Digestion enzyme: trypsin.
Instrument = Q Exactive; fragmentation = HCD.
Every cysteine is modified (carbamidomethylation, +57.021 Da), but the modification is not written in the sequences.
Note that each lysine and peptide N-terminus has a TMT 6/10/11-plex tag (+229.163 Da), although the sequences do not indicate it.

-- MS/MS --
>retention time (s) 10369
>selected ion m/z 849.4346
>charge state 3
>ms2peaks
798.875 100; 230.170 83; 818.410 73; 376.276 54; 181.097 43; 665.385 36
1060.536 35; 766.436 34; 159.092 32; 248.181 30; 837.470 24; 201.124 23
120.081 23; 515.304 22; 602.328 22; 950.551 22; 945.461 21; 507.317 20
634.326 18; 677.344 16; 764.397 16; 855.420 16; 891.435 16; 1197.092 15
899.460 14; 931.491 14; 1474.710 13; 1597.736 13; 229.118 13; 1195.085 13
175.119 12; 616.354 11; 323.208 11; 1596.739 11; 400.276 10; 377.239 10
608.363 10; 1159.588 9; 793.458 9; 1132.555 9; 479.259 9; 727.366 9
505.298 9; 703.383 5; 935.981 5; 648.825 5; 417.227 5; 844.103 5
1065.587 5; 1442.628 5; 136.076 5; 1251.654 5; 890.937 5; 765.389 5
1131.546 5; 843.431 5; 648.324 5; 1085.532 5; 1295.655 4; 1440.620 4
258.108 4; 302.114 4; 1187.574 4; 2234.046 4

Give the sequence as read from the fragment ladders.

A neutral mass of 2545.282 Da follows from the precursor at m/z 849.4346 with charge 3+.

y ladder, starting at 19.018 for water plus a proton, read from the C-terminus:
y1 376.276: +357.258 = K(+229.16)
y2 507.317: +131.041 = M
y3 608.363: +101.046 = T
y4 665.385: +57.022 = G
y5 766.436: +101.051 = T
y6 837.470: +71.034 = A
y7 950.551: +113.081 = L/I
y8 1065.587: +115.036 = D
y9 1251.654: +186.067 = W
From: last y ion; to: whole peptide (MH+); difference: 1294.64 = a gap of unknown composition

b series, read from the N-terminus, starting from a proton (1.007):
b1 377.239: +376.232 = F with the terminal +229.16
b2 505.298: +128.059 = Q
b4 677.344: +172.046 = a gap (could be D + G, in either order)
b? 1596.739: +919.395 = a gap of unknown composition

Between the cleavages of b 677.344 and y 1251.654, by the precursor mass: 618.30 = a gap of unknown composition

Reading, N- to C-terminus: FQ[172.046 Da][618.30 Da]WDLATGTMK (unresolved stretches are given as masses). Mass does not tell L from I, so L stands for either.

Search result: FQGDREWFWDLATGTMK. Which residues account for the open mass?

Gap 172.046 -> GD (172.048)
Gap 618.30 -> REWF (618.291)
Total: 2545.283 Da calculated, 2545.282 Da from the precursor.

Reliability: 99%
Ions assigned:
mz,ion
376.276,y1
507.317,y2
608.363,y3
665.385,y4
766.436,y5
837.470,y6
950.551,y7
1065.587,y8
1251.654,y9
1085.532,y16^2
377.239,b1
505.298,b2
677.344,b4
417.227,b5^2
648.324,b8^2
1596.739,b10
798.875,b10^2
855.420,b11^2
890.937,b12^2
945.461,b6-NH3
1131.546,b7-NH3
843.431,prec-H2O^3
201.124,int DL-CO
229.118,int DL
302.114,int WD
120.081,immonium F
159.092,immonium W
230.170,cleaved tag
648.825,b8^2 M+1
1597.736,b10 M+1